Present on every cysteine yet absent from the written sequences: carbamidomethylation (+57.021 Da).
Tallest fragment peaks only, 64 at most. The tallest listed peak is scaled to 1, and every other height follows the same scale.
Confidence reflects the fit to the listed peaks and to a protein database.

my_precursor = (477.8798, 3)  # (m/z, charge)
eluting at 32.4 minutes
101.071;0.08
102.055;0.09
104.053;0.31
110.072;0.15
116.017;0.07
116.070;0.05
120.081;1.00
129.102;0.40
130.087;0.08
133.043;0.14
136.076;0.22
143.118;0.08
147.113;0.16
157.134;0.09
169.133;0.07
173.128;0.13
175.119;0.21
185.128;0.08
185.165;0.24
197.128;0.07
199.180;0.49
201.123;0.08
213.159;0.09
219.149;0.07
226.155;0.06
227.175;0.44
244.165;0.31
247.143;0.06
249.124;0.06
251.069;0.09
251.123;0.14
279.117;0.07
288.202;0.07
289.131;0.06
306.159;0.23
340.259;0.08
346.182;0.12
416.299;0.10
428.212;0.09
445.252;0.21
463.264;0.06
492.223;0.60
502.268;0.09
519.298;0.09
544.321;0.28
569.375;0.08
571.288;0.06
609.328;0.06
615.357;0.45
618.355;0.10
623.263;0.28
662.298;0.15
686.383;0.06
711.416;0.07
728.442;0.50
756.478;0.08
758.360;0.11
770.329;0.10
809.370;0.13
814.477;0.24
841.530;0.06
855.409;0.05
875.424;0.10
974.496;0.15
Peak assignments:
175.119: y1 +R
306.159: y2 +M
492.223: y4 +GE
623.263: y5 +M
770.329: y6 +F
502.268: b4
662.298: b5 +C
809.370: b6 +F
289.131: y2-NH3
102.055: imm(E)
104.053: imm(M)
120.081: imm(F)
133.043: imm(C(cam))
Leading candidate: KMELCFMGEMR (confidence 0.99)
Elemental formula: C59H98N16O17S4
Monoisotopic mass: 1430.6179 Da
Precursor error: -0.2 ppm
Cleavages seen: 6 of 10
Residues whose order the peaks leave open: K1-L4, G8-E9

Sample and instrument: Sample species: Pocillopora acuta. Conditions of this sample: material: whole larvae (pool of 10); time: planula larva. The proteins were cleaved with trypsin. Fragmentation was carried out by HCD, with Q Exactive HF as the instrument.